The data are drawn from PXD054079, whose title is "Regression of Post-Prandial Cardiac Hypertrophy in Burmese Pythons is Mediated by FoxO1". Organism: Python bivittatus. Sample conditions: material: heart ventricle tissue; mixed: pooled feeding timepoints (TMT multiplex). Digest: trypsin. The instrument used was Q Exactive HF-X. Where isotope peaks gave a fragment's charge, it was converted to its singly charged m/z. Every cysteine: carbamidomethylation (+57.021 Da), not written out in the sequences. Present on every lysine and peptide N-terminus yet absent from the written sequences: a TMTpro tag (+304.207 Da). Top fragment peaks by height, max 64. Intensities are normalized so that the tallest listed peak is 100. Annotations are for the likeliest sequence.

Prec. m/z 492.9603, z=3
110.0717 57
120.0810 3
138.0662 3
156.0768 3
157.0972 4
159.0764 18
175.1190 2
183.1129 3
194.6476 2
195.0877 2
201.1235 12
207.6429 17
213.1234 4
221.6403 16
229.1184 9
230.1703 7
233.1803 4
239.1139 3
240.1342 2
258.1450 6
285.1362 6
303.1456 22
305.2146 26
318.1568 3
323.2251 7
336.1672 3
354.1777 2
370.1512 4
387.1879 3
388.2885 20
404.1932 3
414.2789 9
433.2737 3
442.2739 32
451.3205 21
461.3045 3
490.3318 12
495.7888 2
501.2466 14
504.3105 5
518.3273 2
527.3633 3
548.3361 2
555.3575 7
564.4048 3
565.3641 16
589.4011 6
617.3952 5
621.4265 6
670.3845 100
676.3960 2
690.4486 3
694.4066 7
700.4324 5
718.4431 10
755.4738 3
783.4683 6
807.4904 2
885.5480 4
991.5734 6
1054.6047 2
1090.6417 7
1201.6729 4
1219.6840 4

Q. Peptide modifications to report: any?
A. None to report.

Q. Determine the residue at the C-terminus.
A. The residue is lysine (K).

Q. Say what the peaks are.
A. 451.3205 [y1] | 565.3641 [y2] | 694.4066 [y3] | 807.4904 [y4] | 442.2739 [b1] | 221.6403 [b1++] | 555.3575 [b2] | 670.3845 [b3] | 783.4683 [b4] | 548.3361 [y2-NH3] | 676.3960 [y3-H2O] | 414.2789 [a1] | 527.3633 [a2] | 755.4738 [a4] | 201.1235 [internal-LD-CO] | 229.1184 [internal-LD] | 110.0717 [immonium H] | 305.2146 [cleaved tag]

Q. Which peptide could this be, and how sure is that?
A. HLDLENK
Confidence in the match: almost certain

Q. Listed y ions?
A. y1, y2, y3 and y4.

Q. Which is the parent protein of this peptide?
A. CAP-Gly domain-containing linker protein 1 isoform X1 (CLIP1, A0A9F5INY3), residues 1308 to 1314.